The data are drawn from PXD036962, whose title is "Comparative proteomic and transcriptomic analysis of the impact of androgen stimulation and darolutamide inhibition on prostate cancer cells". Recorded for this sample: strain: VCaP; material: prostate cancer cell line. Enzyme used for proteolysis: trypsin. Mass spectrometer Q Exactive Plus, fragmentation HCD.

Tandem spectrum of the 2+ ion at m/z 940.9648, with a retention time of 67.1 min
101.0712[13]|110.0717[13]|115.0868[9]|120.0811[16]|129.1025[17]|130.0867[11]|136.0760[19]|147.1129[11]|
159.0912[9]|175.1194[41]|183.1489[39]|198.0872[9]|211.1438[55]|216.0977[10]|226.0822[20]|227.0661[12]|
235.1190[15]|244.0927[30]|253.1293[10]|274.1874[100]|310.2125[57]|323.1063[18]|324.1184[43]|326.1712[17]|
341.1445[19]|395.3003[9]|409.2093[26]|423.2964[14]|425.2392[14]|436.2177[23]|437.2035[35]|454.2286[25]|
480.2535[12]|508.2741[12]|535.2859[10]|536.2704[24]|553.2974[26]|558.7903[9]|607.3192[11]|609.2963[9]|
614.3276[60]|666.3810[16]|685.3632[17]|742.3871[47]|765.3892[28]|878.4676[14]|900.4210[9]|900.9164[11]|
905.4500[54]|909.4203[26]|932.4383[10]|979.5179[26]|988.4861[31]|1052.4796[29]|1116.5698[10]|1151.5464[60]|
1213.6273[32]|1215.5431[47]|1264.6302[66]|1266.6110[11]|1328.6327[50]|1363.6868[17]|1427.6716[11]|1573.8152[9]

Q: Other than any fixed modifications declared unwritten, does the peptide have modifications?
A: Yes. To report: oxidation on M8.

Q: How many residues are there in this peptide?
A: It has 16 residues.

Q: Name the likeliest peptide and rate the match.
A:
- QDPLVLYM[Oxidation]YGAPQDVR, almost certain

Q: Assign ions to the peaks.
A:
ion	m/z
a1	101.0712
Imm-Y	136.0760
y1	175.1194
int(PL-28)	183.1489
int(PL)	211.1438
a2	216.0977
b2-18	226.0822
b2-17	227.0661
b2	244.0927
y2	274.1874
int(PLV)	310.2125
b3-17	324.1184
int(DPL)	326.1712
b3	341.1445
int(PLVL)	423.2964
int(DPLV)	425.2392
b4-18	436.2177
b4-17	437.2035
b4	454.2286
b5-18	535.2859
b5-17	536.2704
b5	553.2974
y5	614.3276
b6	666.3810
y6	685.3632
y7	742.3871
y8	905.4500
precursor-17^2	932.4383
y9-64	988.4861
y9	1052.4796
y10-64	1151.5464
y10	1215.5431
y11-64	1264.6302
y11	1328.6327